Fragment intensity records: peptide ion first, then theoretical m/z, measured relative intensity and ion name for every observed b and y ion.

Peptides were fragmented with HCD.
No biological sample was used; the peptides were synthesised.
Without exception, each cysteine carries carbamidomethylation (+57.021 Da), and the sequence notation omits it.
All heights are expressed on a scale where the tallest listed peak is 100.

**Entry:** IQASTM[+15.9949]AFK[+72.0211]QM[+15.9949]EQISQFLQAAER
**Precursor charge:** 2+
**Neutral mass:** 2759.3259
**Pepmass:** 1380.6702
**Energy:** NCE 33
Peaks
	(175.119, 48) y1
	(242.150, 22) b2
	(304.162, 14) y2
	(313.187, 18) b3
	(375.199, 36) y3
	(446.236, 41) y4
	(574.294, 47) y5
	(687.378, 31) y6
	(834.447, 39) y7
	(962.505, 26) y8
	(1049.537, 100) y9
	(1162.621, 47) y10
	(1290.680, 34) y11
	(1419.723, 27) y12
	(1566.758, 19) y13
	(1694.817, 19) y14
	(1894.933, 12) y15

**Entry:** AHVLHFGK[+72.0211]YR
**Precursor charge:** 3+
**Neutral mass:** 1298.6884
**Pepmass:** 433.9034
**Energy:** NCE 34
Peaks
	(175.119, 63) y1
	(209.103, 46) b2
	(279.661, 4) b5^2
	(308.172, 32) b3
	(338.182, 9) y2
	(421.256, 10) b4
	(440.227, 29) y6^2
	(496.769, 5) y7^2
	(538.298, 14) y3
	(558.315, 5) b5
	(595.320, 100) y4
	(742.388, 87) y5
	(879.447, 18) y6
	(992.531, 8) y7

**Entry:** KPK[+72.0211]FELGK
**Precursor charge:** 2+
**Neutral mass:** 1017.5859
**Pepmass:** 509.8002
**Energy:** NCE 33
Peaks
	(147.113, 54) y1
	(204.134, 49) y2
	(226.155, 8) b2
	(317.218, 23) y3
	(351.695, 2) b5^2
	(397.226, 2) y6^2
	(426.271, 8) b3
	(436.747, 2) b7^2
	(445.753, 59) y7^2
	(446.261, 35) y4
	(573.340, 9) b4
	(593.329, 21) y5
	(702.382, 32) b5
	(793.445, 31) y6
	(815.466, 24) b6
	(872.488, 23) b7
	(890.498, 100) y7

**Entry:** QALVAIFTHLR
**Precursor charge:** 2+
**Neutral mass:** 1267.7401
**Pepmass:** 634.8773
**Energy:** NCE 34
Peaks
	(175.119, 13) y1
	(200.103, 24) b2
	(288.203, 5) y2
	(313.187, 37) b3
	(337.193, 3) y5^2
	(393.735, 3) y6^2
	(412.255, 3) b4
	(425.262, 6) y3
	(429.253, 3) y7^2
	(478.787, 2) y8^2
	(483.293, 2) b5
	(526.310, 14) y4
	(535.329, 1) y9^2
	(570.848, 1) y10^2
	(673.378, 42) y5
	(786.462, 40) y6
	(857.499, 100) y7
	(956.568, 56) y8
	(1069.652, 40) y9
	(1140.689, 6) y10

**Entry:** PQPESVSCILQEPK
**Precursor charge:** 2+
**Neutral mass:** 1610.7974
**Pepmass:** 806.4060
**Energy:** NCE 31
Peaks
	(147.113, 17) y1
	(226.119, 100) b2
	(244.166, 33) y2
	(373.208, 9) y3
	(452.214, 2) b4
	(501.267, 9) y4
	(539.246, 2) b5
	(614.351, 27) y5
	(693.850, 29) y12^2
	(725.346, 5) b7
	(727.435, 2) y6
	(887.466, 18) y7
	(974.498, 33) y8
	(998.461, 5) b9
	(1073.566, 3) y9
	(1160.598, 10) y10
	(1289.641, 9) y11
	(1368.646, 4) b12
	(1386.693, 65) y12

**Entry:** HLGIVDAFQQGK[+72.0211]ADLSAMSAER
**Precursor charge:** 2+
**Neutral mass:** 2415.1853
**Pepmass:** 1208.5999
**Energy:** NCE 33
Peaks
	(175.119, 25) y1
	(251.150, 100) b2
	(304.162, 6) y2
	(308.172, 36) b3
	(375.199, 4) y3
	(421.256, 45) b4
	(462.231, 14) y4
	(520.324, 21) b5
	(593.271, 8) y5
	(635.351, 32) b6
	(664.308, 10) y6
	(706.388, 17) b7
	(751.340, 20) y7
	(853.457, 17) b8
	(864.424, 60) y8
	(979.451, 15) y9
	(981.515, 10) b9
	(1050.488, 24) y10
	(1109.574, 8) b10
	(1166.595, 3) b11
	(1250.604, 9) y11
	(1307.626, 40) y12
	(1366.711, 6) b12
	(1435.685, 21) y13
	(1437.749, 6) b13
	(1552.775, 5) b14
	(1563.743, 19) y14
	(1710.812, 19) y15
	(1781.849, 26) y16
	(1896.876, 21) y17
	(1995.944, 12) y18

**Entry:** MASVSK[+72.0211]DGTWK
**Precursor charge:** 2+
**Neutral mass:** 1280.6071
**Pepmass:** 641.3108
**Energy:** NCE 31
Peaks
	(147.113, 100) y1
	(203.085, 92) b2
	(290.117, 46) b3
	(333.192, 7) y2
	(389.185, 9) b4
	(434.240, 9) y3
	(447.222, 3) y7^2
	(476.217, 2) b5
	(491.261, 38) y4
	(496.756, 4) y8^2
	(540.272, 2) y9^2
	(606.288, 29) y5
	(791.360, 10) b7
	(806.404, 41) y6
	(893.436, 98) y7
	(992.505, 39) y8
	(1079.537, 76) y9
	(1150.574, 30) y10